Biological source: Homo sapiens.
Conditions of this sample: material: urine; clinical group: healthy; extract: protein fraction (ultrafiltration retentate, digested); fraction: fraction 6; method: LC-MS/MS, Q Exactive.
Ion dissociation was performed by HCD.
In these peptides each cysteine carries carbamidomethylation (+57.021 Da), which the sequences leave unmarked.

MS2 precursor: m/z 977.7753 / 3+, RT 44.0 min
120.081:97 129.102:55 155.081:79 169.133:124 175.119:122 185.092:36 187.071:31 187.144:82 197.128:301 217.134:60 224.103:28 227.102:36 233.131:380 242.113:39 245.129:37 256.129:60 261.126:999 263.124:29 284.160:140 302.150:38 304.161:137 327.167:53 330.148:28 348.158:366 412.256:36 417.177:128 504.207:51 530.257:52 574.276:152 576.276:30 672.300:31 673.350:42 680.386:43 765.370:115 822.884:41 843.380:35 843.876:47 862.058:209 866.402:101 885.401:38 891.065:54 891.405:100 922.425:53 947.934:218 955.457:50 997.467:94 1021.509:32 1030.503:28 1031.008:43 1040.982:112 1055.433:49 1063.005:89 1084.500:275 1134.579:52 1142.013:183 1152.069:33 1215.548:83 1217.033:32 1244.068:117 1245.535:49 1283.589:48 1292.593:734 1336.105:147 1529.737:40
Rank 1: M[Oxidation]LSPGFDSSVYSDLCEAAEAVRPEER
Confidence: 0.99
Also possible: none close
Error: -0.7 ppm
Ion assignments: 175.119 y1, 304.161 y2, 530.257 y4, 1529.737 y13, 765.370 y13^2, 822.884 y14^2, 866.402 y15^2, 947.934 y16^2, 997.467 y17^2, 1040.982 y18^2, 1084.500 y19^2, 1142.013 y20^2, 1215.548 y21^2, 1244.068 y22^2, 1292.593 y23^2, 862.058 y23^3, 1336.105 y24^2, 891.065 y24^3, 261.126 b2, 348.158 b3, 1283.589 y23-H2O^2, 197.128 b2-CH4SO, 284.160 b3-CH4SO, 330.148 b3-H2O, 233.131 a2, 155.081 internal-PG, 185.092 internal-SP, 224.103 internal-SPG-H2O, 227.102 internal-PE, 242.113 internal-SPG, 302.150 internal-PGF, 417.177 internal-PGFD, 504.207 internal-PGFDS, 120.081 imm(F), 891.405 y24^3 iso1